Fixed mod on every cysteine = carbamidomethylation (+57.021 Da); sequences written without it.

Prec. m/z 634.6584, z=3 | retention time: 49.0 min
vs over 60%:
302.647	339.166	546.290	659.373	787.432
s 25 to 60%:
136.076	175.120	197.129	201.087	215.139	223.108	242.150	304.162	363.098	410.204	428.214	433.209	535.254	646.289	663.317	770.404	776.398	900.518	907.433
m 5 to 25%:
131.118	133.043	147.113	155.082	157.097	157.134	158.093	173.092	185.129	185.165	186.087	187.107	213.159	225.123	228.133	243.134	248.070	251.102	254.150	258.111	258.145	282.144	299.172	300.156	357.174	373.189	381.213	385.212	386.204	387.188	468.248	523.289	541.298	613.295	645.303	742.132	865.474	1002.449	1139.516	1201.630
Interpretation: ELNAICSDVLQLIEER [confident, 99%]
Formula: C80H136N22O29S; Theoretical neutral mass: 1900.9564 Da; Precursor error: -1.6 ppm; Intensity explained: 58%; Backbone bonds with an ion: 12 of 15; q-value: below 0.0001; Protein's organism: Echinococcus multilocularis; Residues the ladder does not order: E1-L2, S7-V9
Fragment annotation: 546.290 = y4, 659.373 = y5, 787.432 = y6, 339.166 = b3-H2O, 304.162 = y2, 175.120 = y1, 410.204 = b4-H2O, 900.518 = y7, 215.139 = a2, 433.209 = y3, 428.214 = b4, 242.150 = int(LQ), 770.404 = y6-NH3, 363.098 = int(CSD), 185.165 = int(VL-CO), 385.212 = y6-H2O++, 243.134 = b2, 185.129 = int(AI), 541.298 = b5, 225.123 = b2-H2O, 157.134 = int(AI-CO), 133.043 = immonium C(cam), 299.172 = int(LNA), 523.289 = b5-H2O, 228.133 = int(LN), 1002.449 = b9, 248.070 = int(CS), 158.093 = y1-NH3, 357.174 = b3, 186.087 = int(NA), 213.159 = int(VL), 1201.630 = y10

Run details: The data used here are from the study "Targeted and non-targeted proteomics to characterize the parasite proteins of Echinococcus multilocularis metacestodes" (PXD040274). Species of origin: Echinococcus multilocularis. Conditions of this sample: material: metacestode vesicle tissue; method: nanoLC C18, Q Exactive, data-dependent label-free. Cleaved with trypsin. Tandem mass spectra were obtained by HCD.